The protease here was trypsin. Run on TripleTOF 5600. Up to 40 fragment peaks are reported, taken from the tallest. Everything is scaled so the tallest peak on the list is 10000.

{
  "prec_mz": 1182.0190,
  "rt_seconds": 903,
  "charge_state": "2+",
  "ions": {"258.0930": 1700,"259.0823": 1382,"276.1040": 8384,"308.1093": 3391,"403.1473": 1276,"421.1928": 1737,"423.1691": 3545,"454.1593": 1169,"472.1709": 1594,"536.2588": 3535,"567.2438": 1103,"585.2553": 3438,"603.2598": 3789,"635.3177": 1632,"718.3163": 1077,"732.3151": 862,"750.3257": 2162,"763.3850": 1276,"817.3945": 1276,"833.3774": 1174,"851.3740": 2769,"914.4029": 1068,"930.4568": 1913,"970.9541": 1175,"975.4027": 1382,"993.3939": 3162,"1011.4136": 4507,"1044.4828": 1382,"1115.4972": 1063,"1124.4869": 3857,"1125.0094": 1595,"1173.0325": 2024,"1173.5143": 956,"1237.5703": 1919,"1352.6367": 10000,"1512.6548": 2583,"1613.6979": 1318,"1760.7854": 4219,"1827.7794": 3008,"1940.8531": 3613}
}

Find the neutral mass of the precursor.
With 1.00728 as the proton mass, (m/z − 1.00728) × 2 = 2362.023 Da.

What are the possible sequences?
DDATSIFTC[+57.0215]PGGTNYQVIFC[+57.0215]P
Conf.: very strong

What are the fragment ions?
1352.6367 = y12, 276.1040 = y2, 1011.4136 = b9, 1760.7854 = y15, 1124.4869 = y9-NH3, 603.2598 = b6, 1940.8531 = b18, 423.1691 = y3, 536.2588 = y4, 585.2553 = b6-H2O, 993.3939 = b9-H2O, 1827.7794 = b17, 851.3740 = b8, 1512.6548 = y13, 750.3257 = b7, 1173.0325 = prec-H2O²⁺, 1237.5703 = y11-H2O, 421.1928 = int. IFC[+57.0215], 635.3177 = y5, 472.1709 = b5-H2O, 1613.6979 = y14, 403.1473 = b4, 763.3850 = y6, 833.3774 = b8-H2O, 1173.5143 = prec-NH3²⁺, 732.3151 = b7-H2O

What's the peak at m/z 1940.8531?
Assignment for m/z 1940.8531: b18, i.e. the first 18 residues (DDATSIFTCPGGTNYQVI), charge 1+.

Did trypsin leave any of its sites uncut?
Zero.

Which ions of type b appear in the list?
b4, b6, b7, b8, b9, b17 and b18.

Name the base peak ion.
m/z 1352.6367, ion y12, the last 12 residues (PGGTNYQVIFCP), charge 1+.